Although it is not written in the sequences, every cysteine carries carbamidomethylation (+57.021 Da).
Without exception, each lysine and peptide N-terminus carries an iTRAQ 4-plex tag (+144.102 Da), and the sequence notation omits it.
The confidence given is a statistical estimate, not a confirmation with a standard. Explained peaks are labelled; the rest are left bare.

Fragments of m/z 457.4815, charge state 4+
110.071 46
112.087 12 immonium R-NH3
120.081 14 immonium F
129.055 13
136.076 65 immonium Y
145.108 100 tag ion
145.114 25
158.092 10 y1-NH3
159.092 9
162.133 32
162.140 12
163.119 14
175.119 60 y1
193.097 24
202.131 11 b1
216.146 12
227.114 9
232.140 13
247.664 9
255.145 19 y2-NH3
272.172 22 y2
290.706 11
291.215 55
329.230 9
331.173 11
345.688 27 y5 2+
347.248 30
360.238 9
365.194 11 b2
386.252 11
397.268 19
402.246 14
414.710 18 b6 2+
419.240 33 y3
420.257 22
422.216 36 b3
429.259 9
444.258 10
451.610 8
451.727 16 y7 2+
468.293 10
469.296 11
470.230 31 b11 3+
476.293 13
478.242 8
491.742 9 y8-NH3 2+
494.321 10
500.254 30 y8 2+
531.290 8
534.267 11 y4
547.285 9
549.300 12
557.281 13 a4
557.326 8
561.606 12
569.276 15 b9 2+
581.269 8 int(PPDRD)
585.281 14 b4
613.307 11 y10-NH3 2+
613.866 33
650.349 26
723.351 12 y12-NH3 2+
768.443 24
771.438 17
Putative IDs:
1. GYGYSRPPDRDFPR (firm, 99%)
Molecular formula: C79[13C]3H119N24[15N]O23
Intensity explained: 49%
Bonds covered: 11 of 13
Protein: Serine hydrolase BPHL (Bphl, Q8R164)
Residues: 98-111
Measured neutral mass: 1825.897 Da
Stretches of unproven order: S5-R6, P8-D9

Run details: Source organism: Mus musculus. Conditions of this sample: material: sperm; itraq mix: Cmtm4 knockout and wild type. The digestion used trypsin. Measurements were performed with Q Exactive as the instrument.